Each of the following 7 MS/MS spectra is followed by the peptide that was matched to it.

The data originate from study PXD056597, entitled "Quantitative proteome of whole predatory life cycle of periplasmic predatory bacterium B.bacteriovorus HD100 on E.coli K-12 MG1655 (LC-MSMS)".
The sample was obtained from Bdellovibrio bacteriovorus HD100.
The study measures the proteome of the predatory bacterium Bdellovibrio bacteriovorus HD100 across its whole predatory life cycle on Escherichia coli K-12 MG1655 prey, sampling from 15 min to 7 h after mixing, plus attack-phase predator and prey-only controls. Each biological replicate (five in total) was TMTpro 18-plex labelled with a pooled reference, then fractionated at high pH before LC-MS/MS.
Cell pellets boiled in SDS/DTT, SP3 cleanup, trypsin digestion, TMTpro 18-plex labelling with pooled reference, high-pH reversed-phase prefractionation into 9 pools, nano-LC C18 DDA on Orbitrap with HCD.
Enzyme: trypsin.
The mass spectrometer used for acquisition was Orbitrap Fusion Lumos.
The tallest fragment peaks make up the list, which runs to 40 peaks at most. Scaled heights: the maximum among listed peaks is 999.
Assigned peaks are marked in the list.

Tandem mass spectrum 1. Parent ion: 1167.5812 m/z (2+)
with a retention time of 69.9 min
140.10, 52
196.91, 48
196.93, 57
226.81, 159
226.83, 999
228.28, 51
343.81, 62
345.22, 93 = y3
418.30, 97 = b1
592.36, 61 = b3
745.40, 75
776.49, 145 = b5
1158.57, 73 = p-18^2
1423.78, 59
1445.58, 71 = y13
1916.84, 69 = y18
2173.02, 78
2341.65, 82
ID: [TMTpro]-ISSALIGSC[Carbamidomethyl]TNSSYEDIGR - very likely
Precursor mass error: -0.7 ppm; Cleavages seen: 5 of 18; Neutral mass: 2333.148 Da

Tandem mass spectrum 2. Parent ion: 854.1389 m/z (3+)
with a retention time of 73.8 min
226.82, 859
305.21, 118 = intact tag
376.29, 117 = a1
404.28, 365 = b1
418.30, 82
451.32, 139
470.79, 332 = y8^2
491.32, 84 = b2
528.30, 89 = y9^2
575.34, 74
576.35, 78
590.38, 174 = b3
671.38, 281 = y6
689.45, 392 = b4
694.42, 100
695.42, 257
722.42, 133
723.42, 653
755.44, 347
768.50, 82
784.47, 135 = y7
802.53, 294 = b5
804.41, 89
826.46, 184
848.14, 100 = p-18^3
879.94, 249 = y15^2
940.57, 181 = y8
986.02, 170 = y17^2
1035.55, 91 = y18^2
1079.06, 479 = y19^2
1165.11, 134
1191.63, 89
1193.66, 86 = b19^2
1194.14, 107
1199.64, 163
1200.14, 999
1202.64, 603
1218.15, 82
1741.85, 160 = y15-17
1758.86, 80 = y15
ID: [TMTpro]-VSVVIPAYNEEDRLPGTLQR - near certain
Precursor mass error: -1.3 ppm; Cleavages seen: 10 of 19; Neutral mass: 2559.395 Da

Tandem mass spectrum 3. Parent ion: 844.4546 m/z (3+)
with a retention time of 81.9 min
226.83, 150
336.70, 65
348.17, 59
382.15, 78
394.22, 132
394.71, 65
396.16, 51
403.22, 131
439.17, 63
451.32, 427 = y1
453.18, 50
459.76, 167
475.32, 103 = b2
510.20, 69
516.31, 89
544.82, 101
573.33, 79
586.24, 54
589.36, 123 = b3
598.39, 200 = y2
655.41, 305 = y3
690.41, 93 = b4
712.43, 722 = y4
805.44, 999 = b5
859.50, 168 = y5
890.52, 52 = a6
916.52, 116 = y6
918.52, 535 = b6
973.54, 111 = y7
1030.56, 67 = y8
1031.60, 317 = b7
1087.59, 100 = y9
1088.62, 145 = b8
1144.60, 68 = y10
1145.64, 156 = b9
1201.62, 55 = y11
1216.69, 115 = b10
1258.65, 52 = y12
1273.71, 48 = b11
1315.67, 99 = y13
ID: [TMTpro]-GLNTDILGGAGGGGGGGGFGGFK[TMTpro] - near certain
Precursor mass error: -0.2 ppm; Cleavages seen: 21 of 22; Neutral mass: 2530.342 Da

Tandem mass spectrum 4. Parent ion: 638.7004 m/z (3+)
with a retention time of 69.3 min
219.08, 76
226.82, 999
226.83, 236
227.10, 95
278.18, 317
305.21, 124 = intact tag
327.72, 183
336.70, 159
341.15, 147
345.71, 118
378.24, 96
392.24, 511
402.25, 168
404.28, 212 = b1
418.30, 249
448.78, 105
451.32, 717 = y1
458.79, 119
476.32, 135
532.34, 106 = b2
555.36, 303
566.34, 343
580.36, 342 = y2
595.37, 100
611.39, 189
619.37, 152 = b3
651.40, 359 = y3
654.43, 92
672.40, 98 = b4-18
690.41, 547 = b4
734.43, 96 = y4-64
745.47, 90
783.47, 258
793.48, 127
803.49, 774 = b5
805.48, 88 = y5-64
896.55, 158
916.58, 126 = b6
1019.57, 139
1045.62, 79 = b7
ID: [TMTpro]-VQSALLEAM[Oxidation]AEK[TMTpro] - near certain
Precursor mass error: +0.2 ppm; Cleavages seen: 10 of 11; Neutral mass: 1913.079 Da
Looks chimeric with: [TMTpro]-LHVELPENIDK[TMTpro] (3+, m/z 639.04): b2 555.36, y2 566.34, b3 654.43, b4 783.47, y4 793.48, b5 896.55, y6 1019.57

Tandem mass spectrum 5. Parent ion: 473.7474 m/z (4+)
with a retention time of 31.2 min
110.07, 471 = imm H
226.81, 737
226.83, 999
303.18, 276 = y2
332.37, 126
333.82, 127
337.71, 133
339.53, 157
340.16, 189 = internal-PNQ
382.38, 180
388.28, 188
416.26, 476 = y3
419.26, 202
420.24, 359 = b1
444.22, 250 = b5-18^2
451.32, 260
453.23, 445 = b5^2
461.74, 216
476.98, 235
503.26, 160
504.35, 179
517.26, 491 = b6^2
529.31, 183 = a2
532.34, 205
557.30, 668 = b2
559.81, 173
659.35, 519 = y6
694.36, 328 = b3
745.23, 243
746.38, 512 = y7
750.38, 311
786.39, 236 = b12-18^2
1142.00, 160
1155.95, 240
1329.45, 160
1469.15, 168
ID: [TMTpro]-DHHPNQLSGGELQR - near certain
Precursor mass error: -0.9 ppm; Cleavages seen: 9 of 13; Neutral mass: 1890.960 Da

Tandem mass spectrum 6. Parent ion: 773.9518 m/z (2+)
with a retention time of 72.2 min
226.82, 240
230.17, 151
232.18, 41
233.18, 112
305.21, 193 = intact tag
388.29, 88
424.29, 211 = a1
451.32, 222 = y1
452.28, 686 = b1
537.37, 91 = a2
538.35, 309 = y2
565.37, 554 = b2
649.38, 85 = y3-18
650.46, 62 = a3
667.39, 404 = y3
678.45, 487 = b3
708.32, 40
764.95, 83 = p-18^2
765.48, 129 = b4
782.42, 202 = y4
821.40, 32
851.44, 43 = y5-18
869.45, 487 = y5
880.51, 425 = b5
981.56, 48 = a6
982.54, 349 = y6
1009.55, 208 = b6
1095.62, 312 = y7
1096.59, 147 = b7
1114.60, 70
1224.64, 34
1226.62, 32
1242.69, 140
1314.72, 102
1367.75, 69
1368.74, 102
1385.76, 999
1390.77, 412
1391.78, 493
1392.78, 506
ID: [TMTpro]-FLLSDESK[TMTpro] - near certain
Precursor mass error: -0.6 ppm; Cleavages seen: 7 of 7; Neutral mass: 1545.889 Da

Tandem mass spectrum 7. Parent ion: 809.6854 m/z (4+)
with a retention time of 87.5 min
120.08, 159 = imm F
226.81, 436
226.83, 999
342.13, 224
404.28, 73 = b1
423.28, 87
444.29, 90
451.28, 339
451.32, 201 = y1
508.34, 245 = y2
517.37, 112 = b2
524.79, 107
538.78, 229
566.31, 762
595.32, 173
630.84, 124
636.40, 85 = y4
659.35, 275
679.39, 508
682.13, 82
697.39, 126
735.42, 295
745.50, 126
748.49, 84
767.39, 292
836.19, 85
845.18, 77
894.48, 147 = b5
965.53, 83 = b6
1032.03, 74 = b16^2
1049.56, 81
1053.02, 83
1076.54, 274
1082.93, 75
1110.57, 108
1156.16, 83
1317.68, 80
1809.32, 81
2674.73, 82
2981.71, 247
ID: [TMTpro]-VLFDDATFAINEGEHVGVIGPNGAGK[TMTpro] - very likely
Precursor mass error: -1.4 ppm; Cleavages seen: 8 of 25; Neutral mass: 3234.712 Da